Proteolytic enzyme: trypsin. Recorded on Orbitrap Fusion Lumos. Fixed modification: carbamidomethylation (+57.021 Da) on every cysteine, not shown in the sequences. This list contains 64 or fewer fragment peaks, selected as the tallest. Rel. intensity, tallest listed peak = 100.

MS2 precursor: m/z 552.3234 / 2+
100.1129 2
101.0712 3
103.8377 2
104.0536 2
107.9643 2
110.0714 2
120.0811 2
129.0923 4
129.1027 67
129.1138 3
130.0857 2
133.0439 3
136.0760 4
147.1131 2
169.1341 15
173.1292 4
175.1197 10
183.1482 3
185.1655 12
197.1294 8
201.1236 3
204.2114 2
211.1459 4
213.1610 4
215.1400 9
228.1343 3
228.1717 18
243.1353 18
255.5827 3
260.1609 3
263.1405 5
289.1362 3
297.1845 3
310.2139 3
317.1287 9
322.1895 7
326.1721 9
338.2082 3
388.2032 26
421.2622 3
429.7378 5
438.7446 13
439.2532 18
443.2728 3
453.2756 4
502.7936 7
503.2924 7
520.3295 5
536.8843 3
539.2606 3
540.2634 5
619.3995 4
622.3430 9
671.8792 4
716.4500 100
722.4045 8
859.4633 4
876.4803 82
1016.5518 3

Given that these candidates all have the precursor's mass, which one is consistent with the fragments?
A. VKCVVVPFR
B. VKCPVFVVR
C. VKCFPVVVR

It is B, VKCPVFVVR.

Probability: 0.99
Fragment ions: 175.1197 y1, 520.3295 y4, 619.3995 y5, 716.4500 y6, 876.4803 y7, 438.7446 y7(2+), 502.7936 y8(2+), 228.1717 b2, 388.2032 b3, 243.1353 b4(2+), 859.4633 y7-17, 211.1459 b2-17, 169.1341 int(PV-28), 197.1294 int(PV), 289.1362 int(KC), 120.0811 imm(F), 129.1138 imm(R), 133.0439 imm(C(cam)), 503.2924 y8(2+) isotope